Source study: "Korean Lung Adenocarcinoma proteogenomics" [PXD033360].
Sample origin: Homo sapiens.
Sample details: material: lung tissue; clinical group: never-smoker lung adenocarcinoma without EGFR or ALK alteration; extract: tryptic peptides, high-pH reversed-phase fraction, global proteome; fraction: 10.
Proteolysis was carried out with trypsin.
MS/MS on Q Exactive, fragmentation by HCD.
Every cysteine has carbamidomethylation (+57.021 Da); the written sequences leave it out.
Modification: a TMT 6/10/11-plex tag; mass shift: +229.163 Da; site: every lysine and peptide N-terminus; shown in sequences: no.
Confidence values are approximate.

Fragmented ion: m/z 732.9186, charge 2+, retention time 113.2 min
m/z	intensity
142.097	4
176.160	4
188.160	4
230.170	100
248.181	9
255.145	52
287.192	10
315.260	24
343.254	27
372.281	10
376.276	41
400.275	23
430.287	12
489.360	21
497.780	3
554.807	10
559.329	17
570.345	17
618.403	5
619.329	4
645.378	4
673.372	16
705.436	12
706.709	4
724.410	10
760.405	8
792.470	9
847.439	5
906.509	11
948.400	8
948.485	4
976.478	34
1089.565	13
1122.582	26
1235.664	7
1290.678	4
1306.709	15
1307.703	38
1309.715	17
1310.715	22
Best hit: LSENSSEIK (99%)
Molecular formula: C57[13C]8H111N13[15N]2O22 | Calculated mass: 1463.8237 Da | Mass error: -0.7 ppm | Intensity explained: 60% | Bond coverage: 8 of 8 | From protein: Vacuolar protein sorting-associated protein 8 homolog (VPS8, Q8N3P4)
Ions assigned:
142.097	4	?
176.160	4	?
188.160	4	?
230.170	100	intact tag
248.181	9	?
255.145	52	?
287.192	10	?
315.260	24	a(1)
343.254	27	b(1)
372.281	10	?
376.276	41	y(1)
400.275	23	?
430.287	12	b(2)
489.360	21	y(2)
497.780	3	?
554.807	10	?
559.329	17	b(3)
570.345	17	?
618.403	5	y(3)
619.329	4	?
645.378	4	a(4)
673.372	16	b(4)
705.436	12	y(4)
706.709	4	?
724.410	10	precursor-17(2+)
760.405	8	b(5)
792.470	9	y(5)
847.439	5	b(6)
906.509	11	y(6)
948.400	8	?
948.485	4	a(7)
976.478	34	b(7)
1089.565	13	b(8)
1122.582	26	y(8)
1235.664	7	?
1290.678	4	?
1306.709	15	?
1307.703	38	?
1309.715	17	?
1310.715	22	?